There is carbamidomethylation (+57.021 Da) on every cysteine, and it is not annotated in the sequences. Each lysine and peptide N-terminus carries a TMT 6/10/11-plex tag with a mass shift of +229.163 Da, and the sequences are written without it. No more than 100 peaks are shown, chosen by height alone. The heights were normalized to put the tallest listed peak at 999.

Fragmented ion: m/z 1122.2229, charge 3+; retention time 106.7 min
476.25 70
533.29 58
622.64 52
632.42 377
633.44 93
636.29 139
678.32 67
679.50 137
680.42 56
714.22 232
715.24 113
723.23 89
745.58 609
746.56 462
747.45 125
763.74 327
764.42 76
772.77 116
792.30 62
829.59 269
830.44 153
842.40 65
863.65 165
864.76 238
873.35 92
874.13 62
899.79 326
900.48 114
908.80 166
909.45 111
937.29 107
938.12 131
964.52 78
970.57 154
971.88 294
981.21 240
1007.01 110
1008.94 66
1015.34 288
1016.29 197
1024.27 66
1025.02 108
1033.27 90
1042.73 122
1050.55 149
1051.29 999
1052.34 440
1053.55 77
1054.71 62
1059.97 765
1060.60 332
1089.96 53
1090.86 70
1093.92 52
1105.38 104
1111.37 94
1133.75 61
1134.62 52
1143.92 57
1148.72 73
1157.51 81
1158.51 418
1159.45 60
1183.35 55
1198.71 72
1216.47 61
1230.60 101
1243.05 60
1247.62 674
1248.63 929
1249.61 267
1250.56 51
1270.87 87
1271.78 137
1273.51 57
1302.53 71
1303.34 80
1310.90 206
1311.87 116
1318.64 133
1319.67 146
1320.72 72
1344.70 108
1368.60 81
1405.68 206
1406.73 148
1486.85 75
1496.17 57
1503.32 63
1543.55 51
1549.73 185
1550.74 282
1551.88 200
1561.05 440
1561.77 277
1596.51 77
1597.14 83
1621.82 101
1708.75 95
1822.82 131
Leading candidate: FVGVIPQYHSSVNSAGSSAPVSTANSTEDAR, 0.99
Modifications: only the fixed ones | Chemical formula: C141[13C]4H227N40[15N]O51 | Calculated monoisotopic mass: 3363.6534 Da | Error: -1.9 ppm | Explained intensity: 38% | Taxon: Homo sapiens | Order taken from the database: F1-V2, P6-Q7, S11-N13, S14-A15, P20-V21, T23-A24, S26-R31
Ions assigned:
1051.29	y10 or b19-NH3(2+)
1059.97	b19(2+)
1247.62	y12
745.58	b5
632.42	b4
899.79	b15-H2O(2+)
829.59	b13(2+)
1405.68	y14
1310.90	y26(2+)
1549.73	y16
908.80	b15(2+)
970.57	b7
1050.55	b19-H2O(2+)
1406.73	y14 isotope
679.50	b10(2+)
1318.64	y13
937.29	b16(2+)
1230.60	y12-NH3
633.44	b4 isotope
1270.87	b9
1157.51	b21(2+)
964.52	y9
1148.72	b21-H2O(2+)
476.25	b2
678.32	y6
1024.27	b18(2+)
792.30	y7
1133.75	b8
533.29	b3
1134.62	b8 isotope

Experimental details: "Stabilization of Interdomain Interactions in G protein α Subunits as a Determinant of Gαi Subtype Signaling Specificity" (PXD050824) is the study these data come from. Sample origin: Homo sapiens. The protease here was trypsin. The spectra come from Orbitrap Fusion, and fragmentation was by CID. The fragment scans are low resolution (about ±0.5 m/z).